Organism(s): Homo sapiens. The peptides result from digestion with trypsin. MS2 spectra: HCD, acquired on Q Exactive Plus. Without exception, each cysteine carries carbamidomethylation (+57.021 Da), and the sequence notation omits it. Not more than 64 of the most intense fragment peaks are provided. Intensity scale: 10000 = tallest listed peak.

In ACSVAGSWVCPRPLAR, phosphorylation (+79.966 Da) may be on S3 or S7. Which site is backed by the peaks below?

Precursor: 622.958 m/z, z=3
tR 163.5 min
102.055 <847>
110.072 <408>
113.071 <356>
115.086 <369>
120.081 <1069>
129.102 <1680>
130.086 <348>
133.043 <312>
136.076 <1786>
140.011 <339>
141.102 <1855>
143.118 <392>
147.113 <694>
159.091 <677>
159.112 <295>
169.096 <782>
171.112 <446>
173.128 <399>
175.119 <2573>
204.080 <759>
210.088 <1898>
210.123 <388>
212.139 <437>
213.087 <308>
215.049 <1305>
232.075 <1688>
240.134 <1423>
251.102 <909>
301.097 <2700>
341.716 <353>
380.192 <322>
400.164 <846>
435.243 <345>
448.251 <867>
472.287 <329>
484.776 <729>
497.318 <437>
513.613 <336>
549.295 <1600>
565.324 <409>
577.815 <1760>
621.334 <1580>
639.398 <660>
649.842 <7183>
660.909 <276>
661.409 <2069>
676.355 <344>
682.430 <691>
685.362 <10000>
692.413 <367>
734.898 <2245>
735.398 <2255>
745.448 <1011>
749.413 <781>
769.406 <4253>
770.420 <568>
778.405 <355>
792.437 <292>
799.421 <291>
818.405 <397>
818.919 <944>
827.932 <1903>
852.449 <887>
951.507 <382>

y11++ at 649.842, y12++ at 685.362 and y13++ at 734.898 can be explained by S3 but not by S7. The modified site is S3, giving ACS[+79.9663]VAGSWVCPRPLAR.

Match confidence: confident
Annotation: 685.362 y12++; 649.842 y11++; 769.406 y14-H3PO4++; 301.097 b3-H3PO4+; 175.119 y1+; 735.398 y13++ iso1; 734.898 y13++; 577.815 y9++; 232.075 b2+; 621.334 y10++; 852.449 y7-NH3+; 400.164 b4-H3PO4+; 204.080 a2+; 484.776 y8++; 159.091 imm. W; 171.112 internal VA; 818.405 y14++; 143.118 internal VA-CO; 692.413 y6-NH3+; 435.243 y7++; 676.355 y12-H2O++; 133.043 imm. C(cam)